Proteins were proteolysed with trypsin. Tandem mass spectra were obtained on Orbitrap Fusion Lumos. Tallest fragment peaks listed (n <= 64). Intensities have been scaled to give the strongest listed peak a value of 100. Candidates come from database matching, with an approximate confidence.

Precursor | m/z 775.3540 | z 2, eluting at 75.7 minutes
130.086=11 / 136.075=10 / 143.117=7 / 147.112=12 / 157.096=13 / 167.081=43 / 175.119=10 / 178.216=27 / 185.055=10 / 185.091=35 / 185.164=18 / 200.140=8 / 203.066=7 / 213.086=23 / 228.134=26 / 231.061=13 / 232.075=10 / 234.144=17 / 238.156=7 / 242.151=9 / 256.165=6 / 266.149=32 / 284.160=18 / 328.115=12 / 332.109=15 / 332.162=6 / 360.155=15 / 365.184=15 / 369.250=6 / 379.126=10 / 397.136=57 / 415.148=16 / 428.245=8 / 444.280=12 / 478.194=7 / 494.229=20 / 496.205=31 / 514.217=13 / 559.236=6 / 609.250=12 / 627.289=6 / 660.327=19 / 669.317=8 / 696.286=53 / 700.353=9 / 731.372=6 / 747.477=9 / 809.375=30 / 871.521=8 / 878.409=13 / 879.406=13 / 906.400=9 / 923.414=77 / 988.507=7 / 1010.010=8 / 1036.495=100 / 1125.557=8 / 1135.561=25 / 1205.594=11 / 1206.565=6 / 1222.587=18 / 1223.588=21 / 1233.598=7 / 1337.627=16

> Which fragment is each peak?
[(1036.495, "y(9)"), (923.414, "y(8)"), (397.136, "b(4)-H2O"), (696.286, "y(6)"), (167.081, "internal-PS-H2O"), (185.091, "internal-PS"), (266.149, "internal-PSV-H2O"), (496.205, "b(5)-H2O"), (809.375, "y(7)"), (228.134, "internal-IN"), (1135.561, "y(10)"), (213.086, "internal-DP"), (1223.588, "y(11) isotope"), (494.229, "y(4)"), (660.327, "y(12)++"), (284.160, "internal-PSV"), (1222.587, "y(11)"), (234.144, "y(2)"), (415.148, "b(4)"), (365.184, "y(3)"), (332.109, "internal-SDE"), (514.217, "b(5)"), (231.061, "b(2)"), (157.096, "internal-PS-CO"), (609.250, "y(5)"), (328.115, "b(3)"), (147.112, "y(1)"), (130.086, "y(1)-NH3"), (200.140, "internal-IN-CO"), (203.066, "a(2)"), (627.289, "b(6)")]

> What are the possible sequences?
#1 DDPSVINISDEMSK [confident]

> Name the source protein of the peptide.
Sodium-driven chloride bicarbonate exchanger (SLC4A10, Q6U841), residues 1077 to 1090.

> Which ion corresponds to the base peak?
The peak at m/z 1036.495 is assigned to y(9), which represents the last 9 residues (INISDEMSK), charge 1+.

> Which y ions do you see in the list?
y1, y2, y3, y4, y5, y6, y7, y8, y9, y10, y11 and y12.